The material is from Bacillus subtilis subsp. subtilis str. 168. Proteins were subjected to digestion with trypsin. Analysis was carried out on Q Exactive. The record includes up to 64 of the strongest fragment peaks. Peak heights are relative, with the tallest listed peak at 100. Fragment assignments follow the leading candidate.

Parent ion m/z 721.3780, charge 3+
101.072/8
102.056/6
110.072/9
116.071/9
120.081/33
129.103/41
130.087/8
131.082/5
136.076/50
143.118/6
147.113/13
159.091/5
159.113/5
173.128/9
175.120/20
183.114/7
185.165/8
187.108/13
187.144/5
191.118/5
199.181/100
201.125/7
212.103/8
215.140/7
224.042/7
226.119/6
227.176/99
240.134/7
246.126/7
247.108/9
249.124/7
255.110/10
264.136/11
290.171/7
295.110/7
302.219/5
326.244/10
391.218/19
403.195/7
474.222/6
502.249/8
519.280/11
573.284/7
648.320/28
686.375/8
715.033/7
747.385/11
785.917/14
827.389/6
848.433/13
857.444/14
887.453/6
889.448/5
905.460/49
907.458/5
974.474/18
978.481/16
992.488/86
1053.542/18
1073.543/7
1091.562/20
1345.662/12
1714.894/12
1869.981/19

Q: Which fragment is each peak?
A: 147.113 is y1 | 290.171 is y2 | 391.218 is y3 | 519.280 is y4 | 648.320 is y5 | 747.385 is y6 | 848.433 is y7 | 905.460 is y8 | 992.488 is y9 | 1091.562 is y10 | 227.176 is b2 | 326.244 is b3 | 686.375 is b7 | 129.103 is y1-H2O | 130.087 is y1-NH3 | 187.108 is y3-H2O++ | 502.249 is y4-NH3 | 887.453 is y8-H2O | 974.474 is y9-H2O | 1073.543 is y10-H2O | 1345.662 is y13-H2O | 199.181 is a2 | 173.128 is int(TV-CO) | 183.114 is int(TV-H2O) | 201.125 is int(TV) | 101.072 is imm(Q) | 102.056 is imm(E)

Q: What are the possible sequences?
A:
#1 ILVSSEGINGTVSGTVEQTE(+14.02)K (probable, 90%)

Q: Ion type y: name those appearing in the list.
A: y1, y2, y3, y4, y5, y6, y7, y8, y9 and y10.

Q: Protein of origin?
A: tRNA uridine(34) hydroxylase (trhO, O31457), residues 39 to 59.